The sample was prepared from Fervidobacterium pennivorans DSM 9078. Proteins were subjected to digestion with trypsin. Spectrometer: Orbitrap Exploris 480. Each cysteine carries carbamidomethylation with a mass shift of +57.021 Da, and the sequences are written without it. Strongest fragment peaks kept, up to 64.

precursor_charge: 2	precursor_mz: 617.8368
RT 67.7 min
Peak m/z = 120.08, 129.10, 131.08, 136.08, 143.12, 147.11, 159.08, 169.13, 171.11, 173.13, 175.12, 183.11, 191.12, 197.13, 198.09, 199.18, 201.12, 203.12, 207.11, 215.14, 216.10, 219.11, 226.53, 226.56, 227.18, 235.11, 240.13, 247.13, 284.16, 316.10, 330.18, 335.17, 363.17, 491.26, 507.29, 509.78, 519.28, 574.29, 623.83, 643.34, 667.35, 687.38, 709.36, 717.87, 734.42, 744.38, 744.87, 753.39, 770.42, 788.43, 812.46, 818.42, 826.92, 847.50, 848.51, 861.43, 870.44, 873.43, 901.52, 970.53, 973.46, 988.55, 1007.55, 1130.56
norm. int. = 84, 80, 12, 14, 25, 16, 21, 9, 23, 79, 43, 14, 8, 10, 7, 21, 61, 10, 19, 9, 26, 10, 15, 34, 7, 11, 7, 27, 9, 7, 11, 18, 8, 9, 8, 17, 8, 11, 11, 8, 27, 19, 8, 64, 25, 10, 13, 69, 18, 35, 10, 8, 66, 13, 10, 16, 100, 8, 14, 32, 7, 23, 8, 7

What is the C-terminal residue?
It is aspartate (D).

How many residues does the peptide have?
Its length is 12 residues.

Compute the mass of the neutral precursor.
The calculation (m/z − 1.00728) × 2 returns 1233.659 Da.

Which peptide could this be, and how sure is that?
- ASGFKPVTISLD: 99%

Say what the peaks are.
| m/z | ion |
|---|---|
| 120.08 | immonium F |
| 131.08 | a2 |
| 159.08 | b2 |
| 198.09 | b3-H2O |
| 216.10 | b3 |
| 247.13 | y2 |
| 335.17 | a4 |
| 363.17 | b4 |
| 491.26 | b5 |
| 687.38 | b7 |
| 770.42 | b8-H2O |
| 788.43 | b8 |
| 901.52 | b9 |
| 970.53 | b10-H2O |
| 988.55 | b10 |

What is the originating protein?
Uridine kinase (Ferpe_0373, H9UAH0), residues 317 to 328.

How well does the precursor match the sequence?
Computed m/z 617.8375, giving -1.2 ppm error.

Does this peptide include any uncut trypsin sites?
Count: 0.

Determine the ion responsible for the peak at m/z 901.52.
m/z 901.52, ion b9, the first 9 residues (ASGFKPVTI), charge 1+.